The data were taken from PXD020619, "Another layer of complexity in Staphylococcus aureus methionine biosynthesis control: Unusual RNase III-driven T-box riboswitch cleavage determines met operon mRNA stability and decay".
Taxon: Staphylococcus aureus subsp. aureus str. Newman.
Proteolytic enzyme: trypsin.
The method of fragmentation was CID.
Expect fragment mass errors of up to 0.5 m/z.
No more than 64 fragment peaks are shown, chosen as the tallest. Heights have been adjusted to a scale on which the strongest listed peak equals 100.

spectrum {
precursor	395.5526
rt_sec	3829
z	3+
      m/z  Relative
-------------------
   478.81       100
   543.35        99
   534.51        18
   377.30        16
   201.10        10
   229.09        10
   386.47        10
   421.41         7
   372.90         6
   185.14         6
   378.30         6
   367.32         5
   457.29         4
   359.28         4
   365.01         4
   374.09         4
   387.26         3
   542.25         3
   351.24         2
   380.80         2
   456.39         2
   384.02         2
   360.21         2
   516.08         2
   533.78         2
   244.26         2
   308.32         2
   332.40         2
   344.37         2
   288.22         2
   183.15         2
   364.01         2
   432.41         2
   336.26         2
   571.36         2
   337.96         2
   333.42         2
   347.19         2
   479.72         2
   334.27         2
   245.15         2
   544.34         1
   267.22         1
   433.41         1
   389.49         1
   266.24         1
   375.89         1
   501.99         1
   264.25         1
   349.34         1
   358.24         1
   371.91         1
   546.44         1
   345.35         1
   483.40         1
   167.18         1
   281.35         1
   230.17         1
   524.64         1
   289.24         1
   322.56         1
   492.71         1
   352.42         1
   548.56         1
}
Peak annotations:
365.01: y5++
421.41: y6++
478.81: y7++
543.35: y8++
457.29: b4
534.51: y8-H2O++
201.10: a2
229.09: b2 or b4++
Interpretation: VEDLYR(+10)PFK(+8)
Chance of being right: 95%
Could also be: nothing close
Calculated mass: 1183.6356 Da
Explained intensity: 66%
Bonds covered: 4 of 8
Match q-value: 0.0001
Source protein: S1 RNA binding domain protein (NWMN_1969, A0A0H3KHW5)
Organism: Staphylococcus aureus
Neutral mass: 1183.636 Da